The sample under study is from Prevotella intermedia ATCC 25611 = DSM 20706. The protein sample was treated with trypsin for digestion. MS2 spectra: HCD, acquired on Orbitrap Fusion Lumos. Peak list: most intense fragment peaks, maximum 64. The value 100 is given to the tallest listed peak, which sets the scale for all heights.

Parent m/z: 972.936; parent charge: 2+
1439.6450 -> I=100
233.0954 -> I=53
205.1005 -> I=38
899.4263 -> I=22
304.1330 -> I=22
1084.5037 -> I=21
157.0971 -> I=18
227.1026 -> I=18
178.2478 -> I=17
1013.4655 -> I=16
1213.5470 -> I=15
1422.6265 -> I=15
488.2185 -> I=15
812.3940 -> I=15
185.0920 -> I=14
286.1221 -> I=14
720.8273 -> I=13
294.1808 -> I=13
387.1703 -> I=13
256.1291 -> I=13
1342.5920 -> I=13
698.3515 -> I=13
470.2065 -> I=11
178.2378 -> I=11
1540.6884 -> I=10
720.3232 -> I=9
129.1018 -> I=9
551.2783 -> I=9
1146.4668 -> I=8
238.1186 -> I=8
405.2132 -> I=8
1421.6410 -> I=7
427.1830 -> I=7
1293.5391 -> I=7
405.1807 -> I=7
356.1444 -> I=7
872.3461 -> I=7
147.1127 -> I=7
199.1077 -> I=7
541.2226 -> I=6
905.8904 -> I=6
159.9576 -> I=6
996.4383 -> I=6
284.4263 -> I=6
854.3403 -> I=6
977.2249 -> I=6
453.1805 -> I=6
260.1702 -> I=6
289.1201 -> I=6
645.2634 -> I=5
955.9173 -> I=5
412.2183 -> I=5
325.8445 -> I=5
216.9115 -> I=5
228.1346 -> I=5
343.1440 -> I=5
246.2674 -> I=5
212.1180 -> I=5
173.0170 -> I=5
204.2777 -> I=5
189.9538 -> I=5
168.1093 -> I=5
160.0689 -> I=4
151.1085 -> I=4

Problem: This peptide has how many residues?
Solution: It has 17 residues.

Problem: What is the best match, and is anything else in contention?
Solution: TMATTPEEANSNFQEFK (99%)

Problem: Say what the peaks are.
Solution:
129.1018  y1-H2O
147.1127  y1
199.1077  internal TP
205.1005  a2
227.1026  internal PE
233.0954  b2
286.1221  b3-H2O
294.1808  y2
304.1330  b3
356.1444  internal PEE
387.1703  b4-H2O
405.1807  b4
405.2132  y3-H2O
427.1830  internal PEEA
488.2185  b5-H2O
541.2226  internal PEEAN
551.2783  y4
698.3515  y5
720.3232  y12 2+
720.8273  y12 2+ M+1
812.3940  y6
899.4263  y7
996.4383  y8-NH3
1013.4655  y8
1084.5037  y9
1213.5470  y10
1342.5920  y11
1421.6410  y12-H2O
1422.6265  y12-NH3
1439.6450  y12
1540.6884  y13